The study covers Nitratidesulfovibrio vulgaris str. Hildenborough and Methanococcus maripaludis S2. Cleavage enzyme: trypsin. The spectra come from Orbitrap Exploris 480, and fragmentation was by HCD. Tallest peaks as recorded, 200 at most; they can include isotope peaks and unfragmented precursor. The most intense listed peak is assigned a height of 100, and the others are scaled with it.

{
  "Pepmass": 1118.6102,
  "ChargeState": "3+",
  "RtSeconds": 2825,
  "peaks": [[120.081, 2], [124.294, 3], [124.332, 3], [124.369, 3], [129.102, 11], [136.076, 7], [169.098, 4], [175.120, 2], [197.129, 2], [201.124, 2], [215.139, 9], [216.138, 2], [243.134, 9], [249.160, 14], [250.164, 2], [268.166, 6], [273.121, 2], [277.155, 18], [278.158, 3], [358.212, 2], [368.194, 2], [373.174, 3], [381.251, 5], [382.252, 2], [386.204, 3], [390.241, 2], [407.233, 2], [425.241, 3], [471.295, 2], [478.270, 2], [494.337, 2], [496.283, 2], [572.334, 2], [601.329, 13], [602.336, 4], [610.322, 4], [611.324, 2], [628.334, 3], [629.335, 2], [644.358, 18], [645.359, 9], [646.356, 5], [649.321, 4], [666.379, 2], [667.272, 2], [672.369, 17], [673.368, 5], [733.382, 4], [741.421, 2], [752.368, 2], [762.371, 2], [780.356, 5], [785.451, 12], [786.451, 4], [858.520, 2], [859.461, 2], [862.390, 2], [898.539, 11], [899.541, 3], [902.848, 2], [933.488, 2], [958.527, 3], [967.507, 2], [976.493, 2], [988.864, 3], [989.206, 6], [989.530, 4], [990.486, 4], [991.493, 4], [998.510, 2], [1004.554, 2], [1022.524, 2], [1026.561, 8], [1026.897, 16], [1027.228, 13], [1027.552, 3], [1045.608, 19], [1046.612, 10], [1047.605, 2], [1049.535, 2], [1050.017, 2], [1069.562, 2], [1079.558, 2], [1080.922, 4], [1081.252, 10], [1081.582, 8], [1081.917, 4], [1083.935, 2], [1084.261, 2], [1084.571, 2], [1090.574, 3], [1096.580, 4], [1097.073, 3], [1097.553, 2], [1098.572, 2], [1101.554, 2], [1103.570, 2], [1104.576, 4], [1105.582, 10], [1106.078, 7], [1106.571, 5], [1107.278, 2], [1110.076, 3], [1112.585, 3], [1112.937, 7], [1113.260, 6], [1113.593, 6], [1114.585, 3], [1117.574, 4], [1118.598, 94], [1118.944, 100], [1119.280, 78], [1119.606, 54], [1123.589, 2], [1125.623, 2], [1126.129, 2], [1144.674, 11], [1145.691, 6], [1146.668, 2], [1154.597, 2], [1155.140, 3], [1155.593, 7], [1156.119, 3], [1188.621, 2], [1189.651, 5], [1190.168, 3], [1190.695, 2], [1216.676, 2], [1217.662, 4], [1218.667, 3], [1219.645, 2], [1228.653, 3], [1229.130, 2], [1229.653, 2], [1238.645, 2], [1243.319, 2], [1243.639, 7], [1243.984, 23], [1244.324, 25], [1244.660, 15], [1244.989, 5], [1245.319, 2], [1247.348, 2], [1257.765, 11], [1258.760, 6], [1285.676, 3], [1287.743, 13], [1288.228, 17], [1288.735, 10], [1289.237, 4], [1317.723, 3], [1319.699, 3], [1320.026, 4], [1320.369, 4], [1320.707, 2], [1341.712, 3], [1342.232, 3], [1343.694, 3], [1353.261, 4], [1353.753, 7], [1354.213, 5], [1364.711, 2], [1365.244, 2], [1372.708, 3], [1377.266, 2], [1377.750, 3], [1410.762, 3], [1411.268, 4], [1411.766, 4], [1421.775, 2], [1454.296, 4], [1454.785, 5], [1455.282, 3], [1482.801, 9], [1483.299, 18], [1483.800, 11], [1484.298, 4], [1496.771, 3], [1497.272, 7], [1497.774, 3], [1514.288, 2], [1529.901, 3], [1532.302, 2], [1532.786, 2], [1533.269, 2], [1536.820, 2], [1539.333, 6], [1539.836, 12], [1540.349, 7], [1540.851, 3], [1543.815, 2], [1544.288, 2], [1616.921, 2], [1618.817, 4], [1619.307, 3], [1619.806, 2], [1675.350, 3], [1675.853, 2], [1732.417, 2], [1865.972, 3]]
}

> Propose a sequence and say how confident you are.
IYLGSDMPVKIEYEVSGSKLVFLLAPRIES [very high, 99%]

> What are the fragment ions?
[(120.081, "imm. F"), (136.076, "imm. Y"), (169.098, "internal AP"), (197.129, "internal PV"), (215.139, "internal IE-CO"), (243.134, "internal IE"), (249.160, "a2"), (250.164, "a2 iso1"), (277.155, "b2"), (278.158, "b2 iso1"), (373.174, "internal LGSD"), (390.241, "b3"), (601.329, "y5"), (602.336, "y5 iso1"), (649.321, "b6"), (672.369, "y6"), (673.368, "y6 iso1"), (752.368, "a7"), (780.356, "b7"), (785.451, "y7"), (786.451, "y7 iso1"), (858.520, "y16++"), (898.539, "y8"), (899.541, "y8 iso1"), (976.493, "b9"), (988.864, "y27+++"), (989.206, "y27+++ iso1"), (1004.554, "y18++"), (1026.561, "y28+++"), (1026.897, "y28+++ iso1"), (1027.228, "y28+++ iso2"), (1045.608, "y9"), (1046.612, "y9 iso1"), (1096.580, "b20-H2O++"), (1097.073, "b20-H2O++ iso1"), (1104.576, "b10"), (1105.582, "b20++"), (1106.078, "b20++ iso1"), (1106.571, "b20++ iso2"), (1112.585, "prec-H2O+++"), (1112.937, "prec-NH3+++"), (1125.623, "y20++"), (1126.129, "y20++ iso1"), (1144.674, "y10"), (1189.651, "y21++"), (1217.662, "b11"), (1218.667, "b11 iso1"), (1219.645, "b22-H2O++"), (1228.653, "b22++"), (1257.765, "y11"), (1258.760, "y11 iso1"), (1287.743, "y23++"), (1341.712, "b24++"), (1353.261, "y24++"), (1353.753, "y24++ iso1"), (1377.266, "b25++"), (1410.762, "y25++"), (1411.268, "y25++ iso1"), (1411.766, "y25++ iso2"), (1454.296, "y26++"), (1454.785, "y26++ iso1"), (1455.282, "y26++ iso2"), (1482.801, "y27++"), (1483.299, "y27++ iso1"), (1483.800, "y27++ iso2"), (1484.298, "y27++ iso3"), (1529.901, "y14"), (1539.333, "y28++"), (1539.836, "y28++ iso1"), (1540.349, "y28++ iso2"), (1540.851, "y28++ iso3"), (1616.921, "y15")]